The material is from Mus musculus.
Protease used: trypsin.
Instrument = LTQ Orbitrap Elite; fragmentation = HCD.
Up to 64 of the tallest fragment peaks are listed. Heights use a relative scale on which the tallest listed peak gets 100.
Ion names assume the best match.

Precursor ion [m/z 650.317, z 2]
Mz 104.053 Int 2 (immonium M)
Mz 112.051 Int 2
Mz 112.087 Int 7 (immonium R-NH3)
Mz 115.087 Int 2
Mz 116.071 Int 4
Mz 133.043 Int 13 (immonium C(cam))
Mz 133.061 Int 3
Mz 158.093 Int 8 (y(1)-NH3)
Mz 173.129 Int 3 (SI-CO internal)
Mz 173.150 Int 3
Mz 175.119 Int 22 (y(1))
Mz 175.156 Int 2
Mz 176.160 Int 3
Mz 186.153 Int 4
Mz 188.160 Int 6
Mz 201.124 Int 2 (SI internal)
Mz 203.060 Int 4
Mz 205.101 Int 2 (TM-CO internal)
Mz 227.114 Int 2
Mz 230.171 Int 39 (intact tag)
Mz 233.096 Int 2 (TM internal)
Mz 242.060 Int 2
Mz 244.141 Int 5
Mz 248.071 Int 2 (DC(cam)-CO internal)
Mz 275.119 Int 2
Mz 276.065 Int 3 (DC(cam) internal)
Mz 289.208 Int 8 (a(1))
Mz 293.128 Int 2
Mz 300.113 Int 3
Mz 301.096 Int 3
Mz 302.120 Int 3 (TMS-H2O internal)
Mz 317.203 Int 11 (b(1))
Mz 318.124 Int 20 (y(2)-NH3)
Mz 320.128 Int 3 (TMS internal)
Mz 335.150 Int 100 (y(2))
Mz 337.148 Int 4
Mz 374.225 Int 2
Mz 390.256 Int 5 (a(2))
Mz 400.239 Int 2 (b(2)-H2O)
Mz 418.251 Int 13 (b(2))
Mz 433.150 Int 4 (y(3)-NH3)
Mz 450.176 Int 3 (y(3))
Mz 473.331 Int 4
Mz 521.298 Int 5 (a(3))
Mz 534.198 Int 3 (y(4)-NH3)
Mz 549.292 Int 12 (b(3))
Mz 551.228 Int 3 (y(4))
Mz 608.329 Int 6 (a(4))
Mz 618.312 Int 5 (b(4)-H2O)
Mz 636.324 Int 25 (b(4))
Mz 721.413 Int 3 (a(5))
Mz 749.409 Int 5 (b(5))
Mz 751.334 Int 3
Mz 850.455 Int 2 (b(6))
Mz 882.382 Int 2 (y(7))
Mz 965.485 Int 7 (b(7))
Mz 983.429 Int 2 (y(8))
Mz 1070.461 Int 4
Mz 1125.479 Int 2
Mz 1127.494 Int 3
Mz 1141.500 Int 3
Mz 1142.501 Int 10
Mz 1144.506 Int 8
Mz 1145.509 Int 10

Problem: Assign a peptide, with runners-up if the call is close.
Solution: (tmt)-STMSITDC(cam)R (almost certain, 99%)

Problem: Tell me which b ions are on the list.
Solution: b1, b2, b3, b4, b5, b6 and b7.

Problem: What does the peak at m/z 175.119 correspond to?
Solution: At m/z 175.119: y(1), corresponding to the last residue (R), charge 1+.

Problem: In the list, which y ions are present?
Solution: y1, y2, y3, y4, y7 and y8.

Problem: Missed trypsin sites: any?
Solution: Zero missed sites.